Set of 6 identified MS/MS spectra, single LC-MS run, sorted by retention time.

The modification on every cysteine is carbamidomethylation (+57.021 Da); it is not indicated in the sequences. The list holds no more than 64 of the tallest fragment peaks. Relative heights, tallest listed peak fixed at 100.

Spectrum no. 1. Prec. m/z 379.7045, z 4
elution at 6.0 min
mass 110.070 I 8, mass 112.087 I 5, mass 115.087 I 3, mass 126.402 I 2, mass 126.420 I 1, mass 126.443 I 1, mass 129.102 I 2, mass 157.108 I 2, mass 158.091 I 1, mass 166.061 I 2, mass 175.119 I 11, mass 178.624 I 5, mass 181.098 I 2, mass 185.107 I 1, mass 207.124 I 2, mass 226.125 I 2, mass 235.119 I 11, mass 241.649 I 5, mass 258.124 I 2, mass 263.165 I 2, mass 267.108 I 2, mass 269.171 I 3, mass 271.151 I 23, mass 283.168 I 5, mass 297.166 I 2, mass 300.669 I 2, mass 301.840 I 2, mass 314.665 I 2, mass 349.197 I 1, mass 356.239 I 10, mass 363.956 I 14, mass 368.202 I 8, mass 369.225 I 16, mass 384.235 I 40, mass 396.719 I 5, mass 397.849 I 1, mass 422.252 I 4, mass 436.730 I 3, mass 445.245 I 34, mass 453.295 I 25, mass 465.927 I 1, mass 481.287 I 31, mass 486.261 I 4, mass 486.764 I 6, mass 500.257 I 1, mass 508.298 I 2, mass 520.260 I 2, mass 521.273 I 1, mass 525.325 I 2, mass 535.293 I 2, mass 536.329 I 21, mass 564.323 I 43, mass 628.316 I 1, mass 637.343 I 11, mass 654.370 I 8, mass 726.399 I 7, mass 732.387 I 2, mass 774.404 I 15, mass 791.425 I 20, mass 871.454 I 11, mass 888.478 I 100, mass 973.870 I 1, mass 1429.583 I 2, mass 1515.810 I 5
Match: GGRLPM(+15.99)PHERPPR (0.99)
Modified residues: oxidation on M6; Chemical formula: C64H106N24O17S; Protein match: Translation machinery-associated protein 20 (SMACR_03761, A0A8S8ZH57); Protein's organism: Sordaria macrospora
Peak identities:
mass 110.070 I 8 annotation immonium H, mass 112.087 I 5 annotation immonium R-NH3, mass 115.087 I 3 annotation ?, mass 126.402 I 2 annotation ?, mass 126.420 I 1 annotation ?, mass 126.443 I 1 annotation ?, mass 129.102 I 2 annotation ?, mass 157.108 I 2 annotation y1-H2O, mass 158.091 I 1 annotation y1-NH3, mass 166.061 I 2 annotation ?, mass 175.119 I 11 annotation y1, mass 178.624 I 5 annotation ?, mass 181.098 I 2 annotation ?, mass 185.107 I 1 annotation ?, mass 207.124 I 2 annotation int. PH-CO, mass 226.125 I 2 annotation ?, mass 235.119 I 11 annotation int. PH, mass 241.649 I 5 annotation ?, mass 258.124 I 2 annotation ?, mass 263.165 I 2 annotation y4 2+, mass 267.108 I 2 annotation int. HE, mass 269.171 I 3 annotation ?, mass 271.151 I 23 annotation b3, mass 283.168 I 5 annotation ?, mass 297.166 I 2 annotation ?, mass 300.669 I 2 annotation ?, mass 301.840 I 2 annotation ?, mass 314.665 I 2 annotation b6 2+, mass 349.197 I 1 annotation ?, mass 356.239 I 10 annotation a4, mass 363.956 I 14 annotation ?, mass 368.202 I 8 annotation ?, mass 369.225 I 16 annotation y3, mass 384.235 I 40 annotation b4, mass 396.719 I 5 annotation ?, mass 397.849 I 1 annotation ?, mass 422.252 I 4 annotation ?, mass 436.730 I 3 annotation ?, mass 445.245 I 34 annotation ?, mass 453.295 I 25 annotation a5, mass 465.927 I 1 annotation ?, mass 481.287 I 31 annotation b5, mass 486.261 I 4 annotation ?, mass 486.764 I 6 annotation ?, mass 500.257 I 1 annotation ?, mass 508.298 I 2 annotation y4-NH3, mass 520.260 I 2 annotation int. PHER, mass 521.273 I 1 annotation ?, mass 525.325 I 2 annotation y4, mass 535.293 I 2 annotation ?, mass 536.329 I 21 annotation ?, mass 564.323 I 43 annotation b6-CH4SO, mass 628.316 I 1 annotation b6, mass 637.343 I 11 annotation y5-NH3, mass 654.370 I 8 annotation y5, mass 726.399 I 7 annotation ?, mass 732.387 I 2 annotation ?, mass 774.404 I 15 annotation y6-NH3, mass 791.425 I 20 annotation y6, mass 871.454 I 11 annotation y7-NH3, mass 888.478 I 100 annotation y7, mass 973.870 I 1 annotation ?, mass 1429.583 I 2 annotation ?, mass 1515.810 I 5 annotation ?

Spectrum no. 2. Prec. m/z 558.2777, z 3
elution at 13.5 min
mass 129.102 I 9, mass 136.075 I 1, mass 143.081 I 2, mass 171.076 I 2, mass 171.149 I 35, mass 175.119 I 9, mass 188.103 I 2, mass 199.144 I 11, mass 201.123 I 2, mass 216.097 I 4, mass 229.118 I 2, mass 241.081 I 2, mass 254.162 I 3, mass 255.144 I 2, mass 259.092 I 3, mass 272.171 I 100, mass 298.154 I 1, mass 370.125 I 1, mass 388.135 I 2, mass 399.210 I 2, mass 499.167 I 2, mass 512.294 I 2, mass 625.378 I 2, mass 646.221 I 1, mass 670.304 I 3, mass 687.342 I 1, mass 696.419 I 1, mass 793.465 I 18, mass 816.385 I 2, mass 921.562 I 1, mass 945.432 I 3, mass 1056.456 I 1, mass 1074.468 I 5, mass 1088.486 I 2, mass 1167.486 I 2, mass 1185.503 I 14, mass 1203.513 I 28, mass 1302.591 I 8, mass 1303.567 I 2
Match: VVEEEEEWKKDPR (0.90)
Modified residues: none; Chemical formula: C73H113N19O26; Protein match: Inositol polyphosphate-related phosphatase domain-containing protein (SMACR_01362, A0A8S8ZT53); Protein's organism: Sordaria macrospora
Peak identities:
mass 129.102 I 9 annotation ?, mass 136.075 I 1 annotation ?, mass 143.081 I 2 annotation ?, mass 171.076 I 2 annotation ?, mass 171.149 I 35 annotation a2, mass 175.119 I 9 annotation y1, mass 188.103 I 2 annotation ?, mass 199.144 I 11 annotation b2, mass 201.123 I 2 annotation int. VE-CO, mass 216.097 I 4 annotation ?, mass 229.118 I 2 annotation int. VE, mass 241.081 I 2 annotation int. EE-H2O, mass 254.162 I 3 annotation y2-H2O, mass 255.144 I 2 annotation y2-NH3, mass 259.092 I 3 annotation int. EE, mass 272.171 I 100 annotation y2, mass 298.154 I 1 annotation ?, mass 370.125 I 1 annotation int. EEE-H2O, mass 388.135 I 2 annotation int. EEE, mass 399.210 I 2 annotation ?, mass 499.167 I 2 annotation ?, mass 512.294 I 2 annotation ?, mass 625.378 I 2 annotation y5-H2O, mass 646.221 I 1 annotation ?, mass 670.304 I 3 annotation ?, mass 687.342 I 1 annotation ?, mass 696.419 I 1 annotation ?, mass 793.465 I 18 annotation ?, mass 816.385 I 2 annotation ?, mass 921.562 I 1 annotation ?, mass 945.432 I 3 annotation ?, mass 1056.456 I 1 annotation ?, mass 1074.468 I 5 annotation ?, mass 1088.486 I 2 annotation ?, mass 1167.486 I 2 annotation ?, mass 1185.503 I 14 annotation ?, mass 1203.513 I 28 annotation ?, mass 1302.591 I 8 annotation ?, mass 1303.567 I 2 annotation ?
Looks chimeric with: NTNTSYAKPALIHSR, 3+, precursor 558.30. Ions: b2 216.097, y3 399.210, y4 512.294, y6 696.419, y7 793.465, y8 921.562

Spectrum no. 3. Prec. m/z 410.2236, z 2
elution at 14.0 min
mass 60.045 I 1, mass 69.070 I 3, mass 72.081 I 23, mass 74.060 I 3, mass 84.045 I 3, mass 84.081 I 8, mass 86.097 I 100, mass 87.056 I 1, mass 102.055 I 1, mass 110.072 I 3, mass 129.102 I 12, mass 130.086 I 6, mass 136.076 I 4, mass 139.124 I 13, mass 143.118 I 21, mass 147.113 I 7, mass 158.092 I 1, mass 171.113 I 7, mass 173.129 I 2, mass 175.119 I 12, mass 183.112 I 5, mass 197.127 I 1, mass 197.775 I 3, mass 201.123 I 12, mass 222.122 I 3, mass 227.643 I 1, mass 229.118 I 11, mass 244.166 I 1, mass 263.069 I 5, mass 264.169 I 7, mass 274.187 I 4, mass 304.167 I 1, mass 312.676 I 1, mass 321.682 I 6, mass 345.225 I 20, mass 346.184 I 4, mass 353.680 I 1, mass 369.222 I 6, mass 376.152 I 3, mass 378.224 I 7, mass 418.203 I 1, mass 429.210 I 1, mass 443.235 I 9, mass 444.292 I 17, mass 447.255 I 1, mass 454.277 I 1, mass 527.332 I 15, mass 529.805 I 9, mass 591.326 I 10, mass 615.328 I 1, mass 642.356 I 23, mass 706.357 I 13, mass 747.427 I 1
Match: IDM(+15.99)VAVR (0.99)
Modified residues: oxidation on M3; Chemical formula: C34H62N10O11S; Protein match: Uncharacterized protein (SMACR_06414, A0A8S8ZIA6); Protein's organism: Sordaria macrospora
Peak identities:
mass 60.045 I 1 annotation ?, mass 69.070 I 3 annotation ?, mass 72.081 I 23 annotation immonium V, mass 74.060 I 3 annotation ?, mass 84.045 I 3 annotation ?, mass 84.081 I 8 annotation ?, mass 86.097 I 100 annotation immonium L/I, mass 87.056 I 1 annotation ?, mass 102.055 I 1 annotation ?, mass 110.072 I 3 annotation ?, mass 129.102 I 12 annotation ?, mass 130.086 I 6 annotation ?, mass 136.076 I 4 annotation ?, mass 139.124 I 13 annotation ?, mass 143.118 I 21 annotation int. VA-CO, mass 147.113 I 7 annotation ?, mass 158.092 I 1 annotation y1-NH3, mass 171.113 I 7 annotation int. VA, mass 173.129 I 2 annotation ?, mass 175.119 I 12 annotation y1, mass 183.112 I 5 annotation ?, mass 197.127 I 1 annotation ?, mass 197.775 I 3 annotation ?, mass 201.123 I 12 annotation a2, mass 222.122 I 3 annotation ?, mass 227.643 I 1 annotation ?, mass 229.118 I 11 annotation b2, mass 244.166 I 1 annotation ?, mass 263.069 I 5 annotation int. DM(+15.99), mass 264.169 I 7 annotation ?, mass 274.187 I 4 annotation y2, mass 304.167 I 1 annotation ?, mass 312.676 I 1 annotation ?, mass 321.682 I 6 annotation y6-CH4SO 2+, mass 345.225 I 20 annotation y3, mass 346.184 I 4 annotation ?, mass 353.680 I 1 annotation y6 2+, mass 369.222 I 6 annotation ?, mass 376.152 I 3 annotation b3, mass 378.224 I 7 annotation precursor-CH4SO 2+, mass 418.203 I 1 annotation ?, mass 429.210 I 1 annotation ?, mass 443.235 I 9 annotation ?, mass 444.292 I 17 annotation y4, mass 447.255 I 1 annotation ?, mass 454.277 I 1 annotation ?, mass 527.332 I 15 annotation y5-CH4SO, mass 529.805 I 9 annotation ?, mass 591.326 I 10 annotation y5, mass 615.328 I 1 annotation ?, mass 642.356 I 23 annotation y6-CH4SO, mass 706.357 I 13 annotation y6, mass 747.427 I 1 annotation ?

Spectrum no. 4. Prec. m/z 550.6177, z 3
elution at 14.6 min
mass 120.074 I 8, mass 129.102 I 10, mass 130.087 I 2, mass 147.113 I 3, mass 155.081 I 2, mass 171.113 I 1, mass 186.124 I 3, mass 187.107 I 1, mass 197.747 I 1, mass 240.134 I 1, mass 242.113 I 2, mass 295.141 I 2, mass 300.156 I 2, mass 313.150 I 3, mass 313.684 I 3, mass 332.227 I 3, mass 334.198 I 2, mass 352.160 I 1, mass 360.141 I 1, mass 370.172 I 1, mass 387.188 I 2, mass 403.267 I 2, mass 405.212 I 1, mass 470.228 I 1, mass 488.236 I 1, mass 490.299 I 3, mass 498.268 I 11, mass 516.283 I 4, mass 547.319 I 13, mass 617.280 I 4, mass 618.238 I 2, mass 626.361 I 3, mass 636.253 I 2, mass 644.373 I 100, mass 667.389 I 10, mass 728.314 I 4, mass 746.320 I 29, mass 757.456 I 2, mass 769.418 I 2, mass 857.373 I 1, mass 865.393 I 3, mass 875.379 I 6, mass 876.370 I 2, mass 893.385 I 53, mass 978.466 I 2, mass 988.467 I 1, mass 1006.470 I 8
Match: KEETEEFIPGSAGKK (0.99)
Modified residues: none; Chemical formula: C72H116N18O26; Protein match: Hyaluronan/mRNA-binding protein domain-containing protein (SMACR_05296, A0A8S8ZNC7); Protein's organism: Sordaria macrospora
Peak identities:
mass 120.074 I 8 annotation ?, mass 129.102 I 10 annotation y1-H2O, mass 130.087 I 2 annotation y1-NH3, mass 147.113 I 3 annotation y1, mass 155.081 I 2 annotation int. PG, mass 171.113 I 1 annotation ?, mass 186.124 I 3 annotation int. GK, mass 187.107 I 1 annotation ?, mass 197.747 I 1 annotation ?, mass 240.134 I 1 annotation b2-H2O, mass 242.113 I 2 annotation int. PGS, mass 295.141 I 2 annotation ?, mass 300.156 I 2 annotation ?, mass 313.150 I 3 annotation int. PGSA, mass 313.684 I 3 annotation y7-H2O 2+, mass 332.227 I 3 annotation y3, mass 334.198 I 2 annotation ?, mass 352.160 I 1 annotation ?, mass 360.141 I 1 annotation int. EET, mass 370.172 I 1 annotation int. PGSAG, mass 387.188 I 2 annotation b3, mass 403.267 I 2 annotation y4, mass 405.212 I 1 annotation ?, mass 470.228 I 1 annotation b4-H2O, mass 488.236 I 1 annotation b4, mass 490.299 I 3 annotation y5, mass 498.268 I 11 annotation int. PGSAGK, mass 516.283 I 4 annotation ?, mass 547.319 I 13 annotation y6, mass 617.280 I 4 annotation b5, mass 618.238 I 2 annotation ?, mass 626.361 I 3 annotation y7-H2O, mass 636.253 I 2 annotation ?, mass 644.373 I 100 annotation y7, mass 667.389 I 10 annotation ?, mass 728.314 I 4 annotation b6-H2O, mass 746.320 I 29 annotation b6, mass 757.456 I 2 annotation y8, mass 769.418 I 2 annotation ?, mass 857.373 I 1 annotation ?, mass 865.393 I 3 annotation a7, mass 875.379 I 6 annotation b7-H2O, mass 876.370 I 2 annotation b7-NH3, mass 893.385 I 53 annotation b7, mass 978.466 I 2 annotation ?, mass 988.467 I 1 annotation b8-H2O, mass 1006.470 I 8 annotation b8

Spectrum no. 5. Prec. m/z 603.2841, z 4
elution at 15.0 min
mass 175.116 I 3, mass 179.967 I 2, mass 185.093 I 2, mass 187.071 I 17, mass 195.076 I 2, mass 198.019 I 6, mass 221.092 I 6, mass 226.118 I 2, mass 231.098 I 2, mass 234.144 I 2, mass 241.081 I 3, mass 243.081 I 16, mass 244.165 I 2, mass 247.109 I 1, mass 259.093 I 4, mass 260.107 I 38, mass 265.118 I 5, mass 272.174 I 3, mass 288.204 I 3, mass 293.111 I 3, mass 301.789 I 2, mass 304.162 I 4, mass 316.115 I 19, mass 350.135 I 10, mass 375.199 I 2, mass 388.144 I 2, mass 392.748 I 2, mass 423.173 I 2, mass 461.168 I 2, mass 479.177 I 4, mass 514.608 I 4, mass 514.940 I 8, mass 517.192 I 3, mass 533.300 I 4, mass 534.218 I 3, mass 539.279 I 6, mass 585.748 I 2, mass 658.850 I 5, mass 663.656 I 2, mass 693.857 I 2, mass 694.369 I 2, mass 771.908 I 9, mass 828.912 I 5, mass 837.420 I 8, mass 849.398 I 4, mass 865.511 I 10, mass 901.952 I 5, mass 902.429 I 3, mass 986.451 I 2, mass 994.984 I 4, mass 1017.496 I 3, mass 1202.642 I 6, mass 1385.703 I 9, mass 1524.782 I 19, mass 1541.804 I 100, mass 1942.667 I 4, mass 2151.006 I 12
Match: MQYGEEMPQNHAEPSRPRPR (0.90)
Modified residues: none; Chemical formula: C100H156N34O32S2; Protein match: ENTH domain-containing protein (SMACR_03415, A0A8S8ZF98); Protein's organism: Sordaria macrospora
Peak identities:
mass 175.116 I 3 annotation y1, mass 179.967 I 2 annotation ?, mass 185.093 I 2 annotation int. PS, mass 187.071 I 17 annotation int. GE, mass 195.076 I 2 annotation ?, mass 198.019 I 6 annotation ?, mass 221.092 I 6 annotation int. YG, mass 226.118 I 2 annotation int. PQ, mass 231.098 I 2 annotation int. EE-CO, mass 234.144 I 2 annotation ?, mass 241.081 I 3 annotation int. EE-H2O, mass 243.081 I 16 annotation b2-NH3, mass 244.165 I 2 annotation ?, mass 247.109 I 1 annotation ?, mass 259.093 I 4 annotation int. EE, mass 260.107 I 38 annotation b2, mass 265.118 I 5 annotation ?, mass 272.174 I 3 annotation y2, mass 288.204 I 3 annotation ?, mass 293.111 I 3 annotation ?, mass 301.789 I 2 annotation ?, mass 304.162 I 4 annotation ?, mass 316.115 I 19 annotation int. GEE, mass 350.135 I 10 annotation int. YGE, mass 375.199 I 2 annotation ?, mass 388.144 I 2 annotation ?, mass 392.748 I 2 annotation ?, mass 423.173 I 2 annotation b3, mass 461.168 I 2 annotation ?, mass 479.177 I 4 annotation int. YGEE, mass 514.608 I 4 annotation y13 3+, mass 514.940 I 8 annotation y13 3+ 13C, mass 517.192 I 3 annotation ?, mass 533.300 I 4 annotation y9 2+, mass 534.218 I 3 annotation ?, mass 539.279 I 6 annotation ?, mass 585.748 I 2 annotation ?, mass 658.850 I 5 annotation y11 2+, mass 663.656 I 2 annotation ?, mass 693.857 I 2 annotation ?, mass 694.369 I 2 annotation ?, mass 771.908 I 9 annotation ?, mass 828.912 I 5 annotation ?, mass 837.420 I 8 annotation ?, mass 849.398 I 4 annotation ?, mass 865.511 I 10 annotation y7, mass 901.952 I 5 annotation ?, mass 902.429 I 3 annotation ?, mass 986.451 I 2 annotation ?, mass 994.984 I 4 annotation ?, mass 1017.496 I 3 annotation ?, mass 1202.642 I 6 annotation y10, mass 1385.703 I 9 annotation ?, mass 1524.782 I 19 annotation y13-NH3, mass 1541.804 I 100 annotation y13, mass 1942.667 I 4 annotation ?, mass 2151.006 I 12 annotation y18

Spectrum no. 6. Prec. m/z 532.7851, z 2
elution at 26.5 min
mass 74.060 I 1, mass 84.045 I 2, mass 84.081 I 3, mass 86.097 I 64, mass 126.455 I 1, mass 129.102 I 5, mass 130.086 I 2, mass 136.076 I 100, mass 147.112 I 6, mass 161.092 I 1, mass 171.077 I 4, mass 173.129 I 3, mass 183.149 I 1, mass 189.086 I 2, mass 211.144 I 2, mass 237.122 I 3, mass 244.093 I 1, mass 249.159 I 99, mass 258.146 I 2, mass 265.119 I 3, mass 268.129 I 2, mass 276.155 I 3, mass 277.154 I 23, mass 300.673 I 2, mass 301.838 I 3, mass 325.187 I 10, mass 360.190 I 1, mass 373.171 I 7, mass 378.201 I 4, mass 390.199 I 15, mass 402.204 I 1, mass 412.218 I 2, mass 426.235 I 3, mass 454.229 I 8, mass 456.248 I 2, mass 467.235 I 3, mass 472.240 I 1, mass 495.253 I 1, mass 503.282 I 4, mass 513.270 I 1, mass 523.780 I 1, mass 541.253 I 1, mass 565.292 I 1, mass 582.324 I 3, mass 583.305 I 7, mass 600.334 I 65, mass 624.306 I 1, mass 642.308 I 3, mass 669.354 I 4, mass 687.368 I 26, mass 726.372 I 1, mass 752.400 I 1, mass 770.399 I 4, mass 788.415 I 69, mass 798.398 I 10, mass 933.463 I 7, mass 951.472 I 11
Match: LYTSPLNEK (0.99)
Modified residues: none; Chemical formula: C48H77N11O16
Peak identities:
mass 74.060 I 1 annotation immonium T, mass 84.045 I 2 annotation immonium E-H2O, mass 84.081 I 3 annotation immonium K-NH3, mass 86.097 I 64 annotation immonium L/I, mass 126.455 I 1 annotation ?, mass 129.102 I 5 annotation y1-H2O, mass 130.086 I 2 annotation y1-NH3, mass 136.076 I 100 annotation immonium Y, mass 147.112 I 6 annotation y1, mass 161.092 I 1 annotation int. TS-CO, mass 171.077 I 4 annotation int. TS-H2O, mass 173.129 I 3 annotation ?, mass 183.149 I 1 annotation int. PL-CO, mass 189.086 I 2 annotation int. TS, mass 211.144 I 2 annotation int. PL, mass 237.122 I 3 annotation int. YT-CO, mass 244.093 I 1 annotation int. NE, mass 249.159 I 99 annotation a2, mass 258.146 I 2 annotation y2-H2O, mass 265.119 I 3 annotation int. YT, mass 268.129 I 2 annotation ?, mass 276.155 I 3 annotation y2, mass 277.154 I 23 annotation b2, mass 300.673 I 2 annotation y5 2+, mass 301.838 I 3 annotation ?, mass 325.187 I 10 annotation int. PLN, mass 360.190 I 1 annotation b3-H2O, mass 373.171 I 7 annotation y3-NH3, mass 378.201 I 4 annotation b3, mass 390.199 I 15 annotation y3, mass 402.204 I 1 annotation ?, mass 412.218 I 2 annotation int. SPLN, mass 426.235 I 3 annotation ?, mass 454.229 I 8 annotation int. PLNE, mass 456.248 I 2 annotation ?, mass 467.235 I 3 annotation y8-H2O 2+, mass 472.240 I 1 annotation ?, mass 495.253 I 1 annotation ?, mass 503.282 I 4 annotation y4, mass 513.270 I 1 annotation ?, mass 523.780 I 1 annotation precursor-H2O 2+, mass 541.253 I 1 annotation ?, mass 565.292 I 1 annotation ?, mass 582.324 I 3 annotation y5-H2O, mass 583.305 I 7 annotation y5-NH3, mass 600.334 I 65 annotation y5, mass 624.306 I 1 annotation ?, mass 642.308 I 3 annotation ?, mass 669.354 I 4 annotation y6-H2O, mass 687.368 I 26 annotation y6, mass 726.372 I 1 annotation ?, mass 752.400 I 1 annotation ?, mass 770.399 I 4 annotation y7-H2O, mass 788.415 I 69 annotation y7, mass 798.398 I 10 annotation ?, mass 933.463 I 7 annotation y8-H2O, mass 951.472 I 11 annotation y8

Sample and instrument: The sample originates from Sordaria macrospora. Sample conditions: strain: R19027 (wild type); genotype: wild type; genome: PRJNA391581; material: mycelium; time: 7 days; medium: BMM liquid medium; method: trypsin digestion, pH 8. The digest was prepared with trypsin.